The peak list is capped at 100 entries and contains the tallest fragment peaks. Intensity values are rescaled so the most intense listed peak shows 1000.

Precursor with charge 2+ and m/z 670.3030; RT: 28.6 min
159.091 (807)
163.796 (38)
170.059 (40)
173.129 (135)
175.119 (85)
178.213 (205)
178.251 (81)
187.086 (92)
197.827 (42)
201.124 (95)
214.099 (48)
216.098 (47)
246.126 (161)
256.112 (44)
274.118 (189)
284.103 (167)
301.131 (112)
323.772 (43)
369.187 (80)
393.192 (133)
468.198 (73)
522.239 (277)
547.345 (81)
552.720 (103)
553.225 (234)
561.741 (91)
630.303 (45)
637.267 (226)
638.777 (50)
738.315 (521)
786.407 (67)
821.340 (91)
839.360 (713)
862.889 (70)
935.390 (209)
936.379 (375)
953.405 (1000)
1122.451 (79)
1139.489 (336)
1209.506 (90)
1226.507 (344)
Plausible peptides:
#1 LSWNTTDESMR, 99%
Modifications: none; Chemical formula: C55H86N16O21S; Calculated mass: 1338.5874 Da; Explained intensity: 81%; Backbone bonds with an ion: 9 of 10; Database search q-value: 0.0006
Fragment ions: immonium W 159.09; a2 173.13; y1 175.12; b2 201.12; int. NT 216.10; int. SW-CO 246.13; int. SW 274.12; int. WN 301.13; b3-H2O 369.19; y3 393.19; y8-H2O++ 468.20; y4 522.24; y9-NH3++ 561.74; y5 637.27; y6 738.32; y7-H2O 821.34; y7 839.36; y8-H2O 935.39; y8-NH3 936.38; y8 953.41; y9-NH3 1122.45; y9 1139.49; y10-NH3 1209.51; y10 1226.51

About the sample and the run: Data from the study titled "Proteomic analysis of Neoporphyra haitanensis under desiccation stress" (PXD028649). Sampled organism(s): Pyropia haitanensis. Freeze-dried thalli lysed in SDT buffer, acetone-precipitated, trypsin-digested, desalted; peptides fractionated and analysed by nano-LC (Easy-nLC 1200, PepMap C18) MS/MS on an Orbitrap Fusion Lumos; label-free quantification. For digestion, trypsin was used. Run on Orbitrap Fusion Lumos, fragmented with HCD.